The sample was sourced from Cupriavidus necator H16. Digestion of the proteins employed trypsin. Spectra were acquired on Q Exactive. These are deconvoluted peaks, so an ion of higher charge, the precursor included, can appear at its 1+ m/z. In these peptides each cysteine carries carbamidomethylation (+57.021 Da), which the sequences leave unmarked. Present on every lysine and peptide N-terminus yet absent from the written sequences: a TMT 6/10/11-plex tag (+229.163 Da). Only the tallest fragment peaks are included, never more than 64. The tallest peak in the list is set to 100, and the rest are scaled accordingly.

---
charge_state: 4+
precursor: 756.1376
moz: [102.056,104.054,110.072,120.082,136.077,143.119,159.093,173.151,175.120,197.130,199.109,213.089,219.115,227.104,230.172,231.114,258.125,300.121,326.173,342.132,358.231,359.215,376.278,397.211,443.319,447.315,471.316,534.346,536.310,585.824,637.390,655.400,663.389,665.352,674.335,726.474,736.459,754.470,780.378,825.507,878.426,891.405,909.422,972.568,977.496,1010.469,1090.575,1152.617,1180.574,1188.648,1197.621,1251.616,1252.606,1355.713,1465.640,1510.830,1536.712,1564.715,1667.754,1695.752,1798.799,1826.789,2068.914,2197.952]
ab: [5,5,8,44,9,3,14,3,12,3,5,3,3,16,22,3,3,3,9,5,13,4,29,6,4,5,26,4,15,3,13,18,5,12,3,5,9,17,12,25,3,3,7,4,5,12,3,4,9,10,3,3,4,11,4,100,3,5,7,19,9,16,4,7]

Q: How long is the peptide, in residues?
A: It has 23 residues.

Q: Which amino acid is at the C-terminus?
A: Lysine, written K.

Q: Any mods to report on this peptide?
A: Nope.

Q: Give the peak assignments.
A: [(376.278, "y1 +K"), (536.310, "y2 +C"), (665.352, "y3 +E"), (780.378, "y4 +D"), (909.422, "y5 +E"), (1010.469, "y6 +T"), (1180.574, "y8 +GL"), (1251.616, "y9 +A"), (358.231, "b1 +Q"), (471.316, "b2 +I"), (655.400, "b4 +PS"), (754.470, "b5 +V"), (825.507, "b6 +A"), (972.568, "b7 +F"), (1188.648, "b9 +TD"), (891.405, "y5-18"), (637.390, "b4-18"), (736.459, "b5-18"), (443.319, "a2"), (726.474, "a5"), (199.109, "PE-28 internal"), (213.089, "DP internal"), (219.115, "AF internal"), (227.104, "PE internal"), (258.125, "AW internal"), (326.173, "PEV internal"), (342.132, "DPE internal"), (397.211, "PEVA internal"), (102.056, "immonium E"), (120.082, "immonium F"), (159.093, "immonium W"), (230.172, "intact tag")]

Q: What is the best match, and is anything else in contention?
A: QIPSVAFTDPEVAWAGLTEDECK, 0.99

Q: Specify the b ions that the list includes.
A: b1, b2, b4, b5, b6, b7 and b9.